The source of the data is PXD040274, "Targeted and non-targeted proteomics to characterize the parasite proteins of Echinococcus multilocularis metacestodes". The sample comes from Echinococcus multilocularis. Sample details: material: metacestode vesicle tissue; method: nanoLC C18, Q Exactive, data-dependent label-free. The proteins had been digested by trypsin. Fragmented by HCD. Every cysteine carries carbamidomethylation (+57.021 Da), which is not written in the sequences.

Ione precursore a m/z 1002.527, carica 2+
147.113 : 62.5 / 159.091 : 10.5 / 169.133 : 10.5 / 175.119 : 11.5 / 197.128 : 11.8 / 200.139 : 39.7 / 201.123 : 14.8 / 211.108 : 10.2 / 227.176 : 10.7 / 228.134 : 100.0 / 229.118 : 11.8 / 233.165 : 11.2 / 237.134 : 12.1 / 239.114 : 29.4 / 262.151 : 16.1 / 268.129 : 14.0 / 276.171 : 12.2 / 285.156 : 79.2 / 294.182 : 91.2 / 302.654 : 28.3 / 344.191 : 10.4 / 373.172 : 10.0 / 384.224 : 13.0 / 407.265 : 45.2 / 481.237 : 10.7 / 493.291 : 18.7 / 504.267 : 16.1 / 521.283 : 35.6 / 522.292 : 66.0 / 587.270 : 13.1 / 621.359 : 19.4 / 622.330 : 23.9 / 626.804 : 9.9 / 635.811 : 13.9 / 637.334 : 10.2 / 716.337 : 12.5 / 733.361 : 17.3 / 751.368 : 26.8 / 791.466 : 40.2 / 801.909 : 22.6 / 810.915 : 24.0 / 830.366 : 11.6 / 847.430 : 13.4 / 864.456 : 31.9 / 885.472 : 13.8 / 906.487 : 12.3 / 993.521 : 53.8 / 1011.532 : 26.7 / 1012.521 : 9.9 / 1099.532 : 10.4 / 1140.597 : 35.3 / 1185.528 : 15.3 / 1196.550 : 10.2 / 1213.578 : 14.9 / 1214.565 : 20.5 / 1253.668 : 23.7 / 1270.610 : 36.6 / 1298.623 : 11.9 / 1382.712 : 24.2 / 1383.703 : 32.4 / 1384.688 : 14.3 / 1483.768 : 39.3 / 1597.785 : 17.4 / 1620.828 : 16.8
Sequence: NLGVHTELFSDGLVDLFK
Confidence: 0.99
Could also be: nothing close
Monoisotopic mass: 2003.0364 Da | Explained intensity: 82% | Backbone bonds with an ion: 16 of 17 | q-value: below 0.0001 | Species: Echinococcus multilocularis | Stretches of unproven order: N1-L2
Assigned peaks:
147.113 y1
200.139 a2
201.123 int. DL-CO
211.108 b2-NH3
228.134 b2
229.118 int. DL
237.134 int. VH
239.114 int. HT
268.129 b3-NH3
276.171 y2-H2O
285.156 b3
294.182 y2
373.172 int. SDGL
384.224 b4
407.265 y3
481.237 int. HTEL
493.291 a5
521.283 b5
522.292 y4
621.359 y5
622.330 b6
626.804 b12-H2O²⁺
635.811 b12²⁺
733.361 b7-H2O
751.368 b7
791.466 y7
801.909 y14-H2O²⁺
810.915 y14²⁺
847.430 b8-NH3
864.456 b8
906.487 y8
993.521 y9
1011.532 b9
1140.597 y10
1196.550 b11-NH3
1213.578 b11
1253.668 y11
1270.610 b12
1382.712 y12
1383.703 b13
1483.768 y13
1597.785 b15
1620.828 y14